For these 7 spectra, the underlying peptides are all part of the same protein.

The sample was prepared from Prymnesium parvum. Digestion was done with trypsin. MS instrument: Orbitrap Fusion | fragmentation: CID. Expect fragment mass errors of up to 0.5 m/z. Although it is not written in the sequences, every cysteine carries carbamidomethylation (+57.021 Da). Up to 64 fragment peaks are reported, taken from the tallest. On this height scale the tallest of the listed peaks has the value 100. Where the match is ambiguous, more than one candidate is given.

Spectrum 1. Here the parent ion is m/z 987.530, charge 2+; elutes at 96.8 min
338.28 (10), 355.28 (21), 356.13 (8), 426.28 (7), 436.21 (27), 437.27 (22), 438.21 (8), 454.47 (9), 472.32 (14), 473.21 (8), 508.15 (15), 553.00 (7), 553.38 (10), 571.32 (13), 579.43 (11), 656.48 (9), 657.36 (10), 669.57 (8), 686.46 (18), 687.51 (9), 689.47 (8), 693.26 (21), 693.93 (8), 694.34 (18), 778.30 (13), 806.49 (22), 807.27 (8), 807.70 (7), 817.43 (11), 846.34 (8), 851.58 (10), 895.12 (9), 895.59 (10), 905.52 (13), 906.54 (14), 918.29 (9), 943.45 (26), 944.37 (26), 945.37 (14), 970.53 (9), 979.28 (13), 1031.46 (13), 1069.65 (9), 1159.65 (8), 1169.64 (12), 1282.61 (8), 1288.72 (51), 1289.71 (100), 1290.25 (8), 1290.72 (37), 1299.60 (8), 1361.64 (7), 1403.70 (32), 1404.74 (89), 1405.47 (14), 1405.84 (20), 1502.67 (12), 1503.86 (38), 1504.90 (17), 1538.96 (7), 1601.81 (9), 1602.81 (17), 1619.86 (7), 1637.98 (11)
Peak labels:
ion	m/z
y2	338.28
y3	437.27
y5	579.43
y6	693.26
y7	806.49
y8	905.52
y12	1288.72
y13	1403.70
y14	1502.67
y15	1601.81
b5	472.32
b6	571.32
b7	686.46
b11	1069.65
b4-H2O	355.28
b6-H2O	553.38
b17-NH3	1619.86
a10	970.53
y3 iso1	438.21
b7 iso1	687.51
Candidate: SVSVVVDPQSAVINAAVYR
Assignment confidence: very high, 99%
Other contenders: none close

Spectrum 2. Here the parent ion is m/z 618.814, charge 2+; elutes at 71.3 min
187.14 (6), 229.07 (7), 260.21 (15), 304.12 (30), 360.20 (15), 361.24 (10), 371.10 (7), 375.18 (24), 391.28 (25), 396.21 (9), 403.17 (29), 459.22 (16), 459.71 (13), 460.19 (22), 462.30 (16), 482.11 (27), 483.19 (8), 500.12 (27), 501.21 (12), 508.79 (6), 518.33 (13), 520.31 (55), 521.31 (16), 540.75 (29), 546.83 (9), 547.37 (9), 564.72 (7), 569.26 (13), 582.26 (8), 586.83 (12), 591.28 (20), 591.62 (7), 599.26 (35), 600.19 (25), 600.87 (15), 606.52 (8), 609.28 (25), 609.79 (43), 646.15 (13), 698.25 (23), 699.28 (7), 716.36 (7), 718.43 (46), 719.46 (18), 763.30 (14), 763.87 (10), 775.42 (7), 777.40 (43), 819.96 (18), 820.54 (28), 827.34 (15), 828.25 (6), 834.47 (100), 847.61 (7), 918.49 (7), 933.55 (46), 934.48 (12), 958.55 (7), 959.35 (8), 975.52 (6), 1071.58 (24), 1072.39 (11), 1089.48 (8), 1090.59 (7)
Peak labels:
ion	m/z
y2	260.21
y3	361.24
y4	462.30
y5	591.28
y6	777.40
y7	834.47
y8	933.55
y9++	540.75
y10++	569.26
b3	304.12
b4	403.17
b5	460.19
b6	646.15
b7	775.42
b9-H2O	959.35
a4	375.18
precursor-H2O++	609.79
y8 iso1	934.48
Candidate: VGM(ox)VGWETTLK
Assignment confidence: very high, 99%
Other contenders: none close

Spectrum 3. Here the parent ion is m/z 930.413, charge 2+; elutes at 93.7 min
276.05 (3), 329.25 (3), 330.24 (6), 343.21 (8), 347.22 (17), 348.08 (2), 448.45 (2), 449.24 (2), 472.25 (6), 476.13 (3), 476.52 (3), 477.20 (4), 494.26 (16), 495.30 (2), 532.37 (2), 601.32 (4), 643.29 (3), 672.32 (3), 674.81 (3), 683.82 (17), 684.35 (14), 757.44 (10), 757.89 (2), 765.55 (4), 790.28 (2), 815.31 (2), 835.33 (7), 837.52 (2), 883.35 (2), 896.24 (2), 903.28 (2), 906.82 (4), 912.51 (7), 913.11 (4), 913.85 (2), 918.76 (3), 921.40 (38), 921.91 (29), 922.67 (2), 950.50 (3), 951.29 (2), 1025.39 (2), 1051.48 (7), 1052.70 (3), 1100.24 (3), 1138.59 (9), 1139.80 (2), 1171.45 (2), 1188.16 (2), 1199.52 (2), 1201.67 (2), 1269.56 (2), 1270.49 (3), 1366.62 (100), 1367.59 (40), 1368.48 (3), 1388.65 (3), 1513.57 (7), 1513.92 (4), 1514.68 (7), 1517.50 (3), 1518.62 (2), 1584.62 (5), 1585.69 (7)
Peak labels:
ion	m/z
y3	343.21
y4	472.25
y5	601.32
y6	672.32
y7	835.33
y8	950.50
y9	1051.48
y10	1138.59
y11	1269.56
y12	1366.62
y12++	683.82
y13++	757.44
y14	1584.62
b2	276.05
b3	347.22
b4	494.26
b9	1025.39
b12	1388.65
b13	1517.50
b3-H2O	329.25
b3-NH3	330.24
b4-NH3	477.20
b10-NH3	1171.45
precursor-H2O++	921.40
b4 iso1	495.30
y12 iso1	1367.59
b13 iso1	1518.62
Candidate: QFAFPMSTDYAEEPAR
Assignment confidence: very high, 99%
Other contenders: none close

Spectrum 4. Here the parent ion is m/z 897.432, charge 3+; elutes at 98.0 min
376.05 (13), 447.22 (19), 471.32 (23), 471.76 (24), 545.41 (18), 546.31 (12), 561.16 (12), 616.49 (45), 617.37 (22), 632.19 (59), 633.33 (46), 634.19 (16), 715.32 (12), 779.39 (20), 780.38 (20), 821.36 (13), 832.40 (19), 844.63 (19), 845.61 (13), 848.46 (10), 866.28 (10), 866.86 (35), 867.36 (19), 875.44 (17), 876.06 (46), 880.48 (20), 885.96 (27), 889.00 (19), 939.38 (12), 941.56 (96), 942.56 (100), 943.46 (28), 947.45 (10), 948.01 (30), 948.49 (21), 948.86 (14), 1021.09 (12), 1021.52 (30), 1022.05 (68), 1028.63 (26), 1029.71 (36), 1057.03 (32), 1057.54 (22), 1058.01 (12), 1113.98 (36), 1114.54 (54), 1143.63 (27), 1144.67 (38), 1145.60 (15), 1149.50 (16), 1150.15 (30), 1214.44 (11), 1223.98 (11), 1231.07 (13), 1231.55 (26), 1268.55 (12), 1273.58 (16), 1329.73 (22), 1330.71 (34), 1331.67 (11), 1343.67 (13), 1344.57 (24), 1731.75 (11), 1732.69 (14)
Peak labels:
ion	m/z
y5	545.41
y6	616.49
y7	715.32
y8	844.63
y9	941.56
y9++	471.32
y10	1028.63
y11	1143.63
y13	1329.73
y18++	947.45
y19++	1021.09
y20++	1057.03
y21++	1113.98
y22++	1149.50
y23++	1231.07
b16++	875.44
b4-H2O	447.22
b5-H2O	561.16
b7-NH3	780.38
b12-H2O	1343.67
b16-H2O	1731.75
y18+++ or b6-H2O	632.19
y15++ or b7-H2O	779.39
y6 iso1	617.37
Candidate: ETYANAFAQHVEGEDSPEVASLVVK
Assignment confidence: very high, 99%
Other contenders: none close

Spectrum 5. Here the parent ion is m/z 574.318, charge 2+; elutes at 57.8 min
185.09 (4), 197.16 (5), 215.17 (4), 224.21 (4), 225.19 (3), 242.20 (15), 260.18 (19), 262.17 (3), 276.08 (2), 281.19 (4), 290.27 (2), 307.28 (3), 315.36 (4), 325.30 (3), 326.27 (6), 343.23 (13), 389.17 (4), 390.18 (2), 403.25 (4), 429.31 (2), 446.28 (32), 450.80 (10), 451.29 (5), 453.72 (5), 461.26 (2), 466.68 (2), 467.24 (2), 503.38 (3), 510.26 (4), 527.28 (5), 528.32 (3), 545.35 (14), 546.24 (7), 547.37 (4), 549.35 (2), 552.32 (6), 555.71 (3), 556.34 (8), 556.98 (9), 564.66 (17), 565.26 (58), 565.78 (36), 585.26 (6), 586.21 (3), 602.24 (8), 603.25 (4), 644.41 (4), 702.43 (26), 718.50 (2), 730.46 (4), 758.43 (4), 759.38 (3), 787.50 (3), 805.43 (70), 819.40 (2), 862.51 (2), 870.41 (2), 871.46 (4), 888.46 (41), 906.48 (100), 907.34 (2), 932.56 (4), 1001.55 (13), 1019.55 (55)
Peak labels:
ion	m/z
y2	260.18
y3	389.17
y4	446.28
y5++	281.19
y7	805.43
y7++	403.25
y8	906.48
y8++	453.72
y9	1019.55
y9++	510.26
b2	242.20
b3	343.23
b6	702.43
b7	759.38
b8	888.46
b9	1001.55
y4-NH3	429.31
y7-H2O	787.50
b2-H2O	224.21
b3-H2O	325.30
b3-NH3	326.27
b8-H2O	870.41
b8-NH3	871.46
a3	315.36
precursor-H2O++	565.26
y8 iso1	907.34
Candidate: KITPFDGELK
Assignment confidence: very high, 99%
Other contenders: none close

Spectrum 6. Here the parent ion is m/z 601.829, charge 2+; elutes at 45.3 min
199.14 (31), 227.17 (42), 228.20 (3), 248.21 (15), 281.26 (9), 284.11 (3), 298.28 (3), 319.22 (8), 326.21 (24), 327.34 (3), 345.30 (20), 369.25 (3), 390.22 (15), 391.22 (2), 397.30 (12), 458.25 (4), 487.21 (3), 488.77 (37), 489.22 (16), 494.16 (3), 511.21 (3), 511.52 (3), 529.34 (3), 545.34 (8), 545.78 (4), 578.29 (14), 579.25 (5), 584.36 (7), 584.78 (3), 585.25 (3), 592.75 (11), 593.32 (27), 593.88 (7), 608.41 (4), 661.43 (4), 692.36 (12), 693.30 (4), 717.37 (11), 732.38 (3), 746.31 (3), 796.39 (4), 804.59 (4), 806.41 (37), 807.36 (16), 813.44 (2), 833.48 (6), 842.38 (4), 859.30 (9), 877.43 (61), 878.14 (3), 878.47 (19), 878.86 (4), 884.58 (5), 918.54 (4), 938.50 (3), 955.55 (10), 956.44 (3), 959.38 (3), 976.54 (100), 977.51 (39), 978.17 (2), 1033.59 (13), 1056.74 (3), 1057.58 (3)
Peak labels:
ion	m/z
y2	248.21
y3	319.22
y4	390.22
y6	578.29
y7	692.36
y8	806.41
y9	877.43
y10	976.54
y10++	488.77
y11++	545.34
b2	227.17
b3	326.21
b4	397.30
b5	511.21
b8	813.44
b9	884.58
b10	955.55
y10-NH3	959.38
b6-NH3	608.41
b8-NH3	796.39
b10-NH3	938.50
a2	199.14
a3	298.28
a4	369.25
precursor-H2O++	592.75
y4 iso1	391.22
y6 iso1	579.25
y7 iso1	693.30
y8 iso1	807.36
b10 iso1	956.44
y10 iso1	977.51
Candidate: ILVANNGMAATK
Assignment confidence: very high, 99%
Other contenders: none close

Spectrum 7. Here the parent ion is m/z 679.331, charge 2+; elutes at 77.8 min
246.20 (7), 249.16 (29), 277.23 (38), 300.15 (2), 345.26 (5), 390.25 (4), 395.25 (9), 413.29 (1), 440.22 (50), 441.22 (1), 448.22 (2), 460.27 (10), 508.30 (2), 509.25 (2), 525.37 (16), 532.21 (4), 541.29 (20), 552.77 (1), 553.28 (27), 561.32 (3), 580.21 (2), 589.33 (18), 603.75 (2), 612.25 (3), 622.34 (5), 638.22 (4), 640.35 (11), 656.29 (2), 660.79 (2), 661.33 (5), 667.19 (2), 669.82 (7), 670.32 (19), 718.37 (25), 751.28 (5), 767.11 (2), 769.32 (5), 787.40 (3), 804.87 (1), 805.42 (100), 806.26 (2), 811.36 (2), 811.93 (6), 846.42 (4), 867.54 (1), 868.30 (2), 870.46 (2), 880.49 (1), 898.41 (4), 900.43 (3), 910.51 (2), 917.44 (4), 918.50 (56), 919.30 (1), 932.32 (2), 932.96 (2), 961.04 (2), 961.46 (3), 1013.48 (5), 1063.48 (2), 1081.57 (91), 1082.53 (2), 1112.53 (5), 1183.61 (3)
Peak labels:
ion	m/z
y2	246.20
y3	345.26
y4	460.27
y5	589.33
y6	718.37
y7	805.42
y8	918.50
y9	1081.57
y9++	541.29
b2	277.23
b3	440.22
b4	553.28
b5	640.35
b6	769.32
b7	898.41
b8	1013.48
b9	1112.53
b10	1183.61
y7-H2O	787.40
y8-H2O	900.43
y9-H2O	1063.48
b5-H2O	622.34
b7-H2O	880.49
a2	249.16
a4	525.37
precursor-H2O++	670.32
b3 iso1	441.22
y7 iso1	806.26
y9 iso1	1082.53
Candidate: YLYLSEEDVAR
Assignment confidence: very high, 99%
Other contenders: none close

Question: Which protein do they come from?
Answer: Acetyl-CoA carboxylase (AB1Y20_014521, A0AB34IBJ9).